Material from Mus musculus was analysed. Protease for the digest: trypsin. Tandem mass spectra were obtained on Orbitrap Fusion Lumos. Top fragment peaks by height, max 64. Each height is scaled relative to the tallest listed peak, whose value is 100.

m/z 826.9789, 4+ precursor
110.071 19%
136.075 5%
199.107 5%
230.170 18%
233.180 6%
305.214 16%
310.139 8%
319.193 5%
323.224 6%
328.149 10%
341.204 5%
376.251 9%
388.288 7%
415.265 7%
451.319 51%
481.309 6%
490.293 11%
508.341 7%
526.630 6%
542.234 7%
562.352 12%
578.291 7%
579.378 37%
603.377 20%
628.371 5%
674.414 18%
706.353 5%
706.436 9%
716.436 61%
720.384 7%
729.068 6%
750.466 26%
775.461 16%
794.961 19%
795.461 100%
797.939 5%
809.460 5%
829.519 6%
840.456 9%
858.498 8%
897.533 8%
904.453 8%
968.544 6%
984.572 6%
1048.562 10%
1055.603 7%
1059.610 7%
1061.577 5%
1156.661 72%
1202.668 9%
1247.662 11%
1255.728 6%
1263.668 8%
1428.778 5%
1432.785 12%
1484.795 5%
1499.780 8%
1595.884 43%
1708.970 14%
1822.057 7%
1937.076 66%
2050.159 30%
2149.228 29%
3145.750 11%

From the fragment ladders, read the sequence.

Since the precursor at m/z 826.9789 has charge 4+, its neutral mass is 3303.886 Da.

The y series goes from the C-terminus, and its starting value is water plus a proton (19.018):
y1 451.319: +432.301 = K(+304.21)
y2 579.378: +128.059 = Q
y3 716.436: +137.058 = H
y4 829.519: +113.083 = L/I
y6 1059.610: +230.091 = perhaps E + T, or M + V (order unknown)
y7 1156.661: +97.051 = P
y8 1255.728: +99.067 = V
Going from the last y ion to the whole peptide (MH+): 2049.17 = a gap, left open

b series (read from the N-terminus; start 1.007, a proton):
b1 376.251: +375.244 = A with the terminal +304.21
b(n) 490.293: +114.042 = maybe N, or G + G
b(n) 603.377: +113.084 = L/I
b(n) 674.414: +71.037 = A
b(n) 775.461: +101.047 = T
b(n) 1048.562: +273.101 = perhaps S + W (order unknown)
b(n) 1595.884: +547.322 = perhaps D + K(+304.21) (order unknown)
b(n) 1708.970: +113.086 = L/I
b(n) 1822.057: +113.087 = L/I
b(n) 1937.076: +115.019 = D
b(n) 2050.159: +113.083 = L/I
b(n) 2149.228: +99.069 = V

Combined: (tmtpro)-A<gap 114.042>LAT<gap 273.101><gap 547.322>LLDLVP<gap 230.091>LHQK(tmtpro). These steps give only the mass of each gap. Read L as L or I.

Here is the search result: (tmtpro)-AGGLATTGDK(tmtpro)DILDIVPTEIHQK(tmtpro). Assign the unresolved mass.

114.042 = GG (calculated 114.043)
273.101 = TGD (calculated 273.096)
547.322 = K(tmtpro)D (calculated 547.329)
230.091 = TE (calculated 230.090)
Whole peptide: calculated 3303.886 Da, measured 3303.886.

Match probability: 99%
Peak identities:
110.071 → imm. H
199.107 → internal PT
305.214 → intact tag
310.139 → internal PTE-H2O
328.149 → internal PTE
376.251 → b1
415.265 → y4 2+
451.319 → y1
490.293 → b3
562.352 → y2-NH3
578.291 → internal PTEIH
579.378 → y2
603.377 → b4
628.371 → y8 2+
674.414 → b5
706.353 → internal PTEIHQ
716.436 → y3
720.384 → internal GDK(tmtpro)D
775.461 → b6
829.519 → y4
858.498 → b7-H2O
1048.562 → b9
1059.610 → y6
1156.661 → y7
1255.728 → y8
1595.884 → b11
1708.970 → b12
1822.057 → b13
1937.076 → b14
2050.159 → b15
2149.228 → b16